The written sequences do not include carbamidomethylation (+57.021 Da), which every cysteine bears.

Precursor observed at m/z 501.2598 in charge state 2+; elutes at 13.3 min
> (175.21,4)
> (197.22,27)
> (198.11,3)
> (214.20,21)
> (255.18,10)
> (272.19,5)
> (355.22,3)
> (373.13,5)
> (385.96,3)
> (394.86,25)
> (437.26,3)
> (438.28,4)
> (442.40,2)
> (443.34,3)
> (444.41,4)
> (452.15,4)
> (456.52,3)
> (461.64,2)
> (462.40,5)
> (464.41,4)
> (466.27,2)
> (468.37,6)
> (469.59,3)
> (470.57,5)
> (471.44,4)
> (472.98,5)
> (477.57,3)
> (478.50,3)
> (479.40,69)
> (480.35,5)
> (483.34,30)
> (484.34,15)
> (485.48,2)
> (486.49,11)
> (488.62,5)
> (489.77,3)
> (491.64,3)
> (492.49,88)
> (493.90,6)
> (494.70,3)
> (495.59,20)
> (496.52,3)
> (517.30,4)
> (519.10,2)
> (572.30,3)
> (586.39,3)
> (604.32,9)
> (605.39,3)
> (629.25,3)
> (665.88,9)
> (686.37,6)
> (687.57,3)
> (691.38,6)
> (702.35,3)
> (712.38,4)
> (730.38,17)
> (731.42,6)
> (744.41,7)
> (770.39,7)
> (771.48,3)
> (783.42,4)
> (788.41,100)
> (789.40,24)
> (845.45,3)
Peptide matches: {"GRPSSSGTPR": "very strong, 99%"}
Molecular formula: C39H68N16O15
Backbone bonds with an ion: 8 of 9
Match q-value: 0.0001
Protein: SH3 and multiple ankyrin repeat domains protein 1 (Shank1, D3YZU1)
Protein positions: 515-524
Species: Mus musculus
Stretches of unproven order: G1-R2
Matched peaks: 175.21 (y1), 197.22 (b2-NH3), 214.20 (b2), 255.18 (y2-NH3), 272.19 (y2), 355.22 (y3-H2O), 394.86 (y8 2+), 492.49 (parent-H2O 2+), 517.30 (y5), 572.30 (b6), 586.39 (y6-H2O), 604.32 (y6), 605.39 (y6 isotope), 629.25 (b7), 691.38 (y7), 702.35 (a8), 712.38 (b8-H2O), 730.38 (b8), 731.42 (b8 isotope), 770.39 (y8-H2O), 788.41 (y8), 789.40 (y8 isotope)

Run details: Sample organism: Mus musculus. Recorded for this sample: strain: C57BL/6; material: brain cortex. The proteins had been digested by trypsin. MS instrument: Orbitrap Fusion Lumos | fragmentation: CID. Low-resolution MS/MS; allow 0.5 m/z on fragment masses.